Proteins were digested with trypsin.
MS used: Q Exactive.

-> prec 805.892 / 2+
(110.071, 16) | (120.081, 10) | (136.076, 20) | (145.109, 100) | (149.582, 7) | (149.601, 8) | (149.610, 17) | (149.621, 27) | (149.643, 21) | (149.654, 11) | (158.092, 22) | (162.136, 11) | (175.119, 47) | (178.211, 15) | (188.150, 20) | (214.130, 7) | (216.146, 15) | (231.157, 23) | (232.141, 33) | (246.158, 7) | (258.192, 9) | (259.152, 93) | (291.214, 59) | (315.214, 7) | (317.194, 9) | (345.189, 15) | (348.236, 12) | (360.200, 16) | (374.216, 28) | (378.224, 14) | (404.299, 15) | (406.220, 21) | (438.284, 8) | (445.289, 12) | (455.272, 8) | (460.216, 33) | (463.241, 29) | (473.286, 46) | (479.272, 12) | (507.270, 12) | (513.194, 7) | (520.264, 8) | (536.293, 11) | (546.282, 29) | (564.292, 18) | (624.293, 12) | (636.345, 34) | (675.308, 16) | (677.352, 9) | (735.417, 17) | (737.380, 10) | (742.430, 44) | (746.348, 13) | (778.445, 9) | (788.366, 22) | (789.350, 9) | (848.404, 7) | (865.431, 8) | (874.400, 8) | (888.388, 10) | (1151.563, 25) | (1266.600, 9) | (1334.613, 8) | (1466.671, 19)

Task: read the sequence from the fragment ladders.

The precursor sits at m/z 805.892 with charge 2+, so the neutral mass is 1609.769 Da.

We read the y series from the C-terminus, starting from water plus a proton (19.018):
y1 175.119: +156.101 = R
y2 232.141: +57.022 = G
y? 624.293: +392.152 = a gap that this step does not resolve
y? 737.380: +113.087 = L/I
y? 865.431: +128.051 = Q
y? 1151.563: +286.132 = a gap that this step does not resolve
y? 1266.600: +115.037 = D
The last y ion falls 344.18 short of MH+, which corresponds to tentatively A + E, after taking off the terminal +144.10, order unknown

With a proton (1.007) as the starting point, the b ladder from the N-terminus reads:
b1 216.146: +215.139 = A with the terminal +144.10
b2 345.189: +129.043 = E
b3 460.216: +115.027 = D
b5 675.308: +215.092 = tentatively N + T, or Q + S, order unknown
b6 746.348: +71.040 = A
b7 874.400: +128.052 = Q

Result: (itraq4)-AED<gap 215.092>AQL<gap 392.152>GR, incomplete where a mass is shown. I and L are not distinguished.

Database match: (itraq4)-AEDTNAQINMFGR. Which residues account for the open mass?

TN accounts for the 215.092 gap (calc. 215.091).
NMF accounts for the 392.152 gap (calc. 392.152).
The whole peptide comes to 1609.764 Da, against 1609.769 measured.

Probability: 99%
Fragment annotation:
y1 +R: 175.119
y2 +G: 232.141
y5 +NMF: 624.293
y6 +I: 737.380
y7 +Q: 865.431
y10 +TNA: 1151.563
y11 +D: 1266.600
b1 +(itraq4)-A: 216.146
b2 +E: 345.189
b3 +D: 460.216
b5 +TN: 675.308
b6 +A: 746.348
b7 +Q: 874.400
y1-NH3: 158.092
y2-H2O: 214.130
y7-NH3: 848.404
a1: 188.150
a2: 317.194
immonium F: 120.081
intact tag: 145.109